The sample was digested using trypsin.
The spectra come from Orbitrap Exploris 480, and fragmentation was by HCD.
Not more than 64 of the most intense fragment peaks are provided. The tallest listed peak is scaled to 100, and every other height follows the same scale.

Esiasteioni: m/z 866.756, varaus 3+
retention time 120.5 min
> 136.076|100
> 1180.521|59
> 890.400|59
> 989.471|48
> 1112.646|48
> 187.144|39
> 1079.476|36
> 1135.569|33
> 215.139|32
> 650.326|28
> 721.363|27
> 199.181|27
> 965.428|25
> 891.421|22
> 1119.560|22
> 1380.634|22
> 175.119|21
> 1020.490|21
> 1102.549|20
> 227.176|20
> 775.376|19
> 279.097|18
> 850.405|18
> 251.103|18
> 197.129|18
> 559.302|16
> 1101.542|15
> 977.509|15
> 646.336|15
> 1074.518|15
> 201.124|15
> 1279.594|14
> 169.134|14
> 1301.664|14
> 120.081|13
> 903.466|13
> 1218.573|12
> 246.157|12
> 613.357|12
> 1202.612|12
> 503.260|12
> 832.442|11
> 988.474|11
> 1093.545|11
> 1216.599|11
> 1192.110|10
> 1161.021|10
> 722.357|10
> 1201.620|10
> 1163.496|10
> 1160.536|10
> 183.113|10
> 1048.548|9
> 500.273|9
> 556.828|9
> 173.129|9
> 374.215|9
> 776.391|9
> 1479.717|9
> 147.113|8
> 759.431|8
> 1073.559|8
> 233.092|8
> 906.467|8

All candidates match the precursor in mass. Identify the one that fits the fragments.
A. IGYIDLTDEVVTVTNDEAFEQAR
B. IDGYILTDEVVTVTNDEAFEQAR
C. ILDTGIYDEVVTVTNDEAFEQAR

Pick C, ILDTGIYDEVVTVTNDEAFEQAR.

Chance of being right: 0.99
Ion assignments: 120.08 -> immonium F; 136.08 -> immonium Y; 173.13 -> internal VT-CO; 175.12 -> y1; 183.11 -> internal VT-H2O; 199.18 -> a2; 201.12 -> internal VT; 227.18 -> b2; 246.16 -> y2; 251.10 -> internal YD-CO; 279.10 -> internal YD; 374.22 -> y3; 500.27 -> b5; 503.26 -> y4; 613.36 -> b6; 650.33 -> y5; 721.36 -> y6; 850.41 -> y7; 965.43 -> y8; 1020.49 -> b9; 1079.48 -> y9; 1101.54 -> b10-H2O; 1102.55 -> b10-H2O isotope; 1119.56 -> b10; 1163.50 -> y10-NH3; 1180.52 -> y10; 1279.59 -> y11; 1301.66 -> b12-H2O; 1380.63 -> y12; 1479.72 -> y13